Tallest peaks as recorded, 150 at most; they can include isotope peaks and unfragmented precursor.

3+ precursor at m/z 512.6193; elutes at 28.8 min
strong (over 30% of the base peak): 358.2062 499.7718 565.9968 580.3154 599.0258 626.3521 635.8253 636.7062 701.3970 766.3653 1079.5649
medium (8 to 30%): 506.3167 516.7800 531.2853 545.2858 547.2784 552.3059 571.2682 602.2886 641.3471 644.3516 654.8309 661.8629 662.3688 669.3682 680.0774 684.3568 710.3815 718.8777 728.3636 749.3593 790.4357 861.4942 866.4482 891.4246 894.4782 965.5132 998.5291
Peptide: VNAGPVHAYVAVPGGK
Probability: 99%
Alternative assignments: nothing close
Modifications: none; Elemental formula: C70H110N20O19; Calculated monoisotopic mass: 1534.8256 Da; Intensity explained: 38%; Bonds covered: 8 of 15; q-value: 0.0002; Neutral mass: 1534.836 Da
Marked peaks: y4 at 358.2062 | y10++ at 499.7718 | b11-H2O++ at 531.2853 | y13++ at 626.3521 | y14++ at 661.8629 | y14++ iso1 at 662.3688 | y15-NH3++ at 710.3815 | y15++ at 718.8777 | y8 at 790.4357 | y9 at 861.4942 | b9-H2O at 891.4246 | y10 at 998.5291 | b11 at 1079.5649

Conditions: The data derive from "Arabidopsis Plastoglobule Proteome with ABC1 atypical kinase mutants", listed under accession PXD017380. In terms of species, the sample is from Arabidopsis thaliana. Recorded for this sample: strain: Col-0; time: 2.5 weeks growth; medium: soil, 16 hour photoperiod. Proteolysis was carried out with trypsin. Note that the instrument was Q Exactive.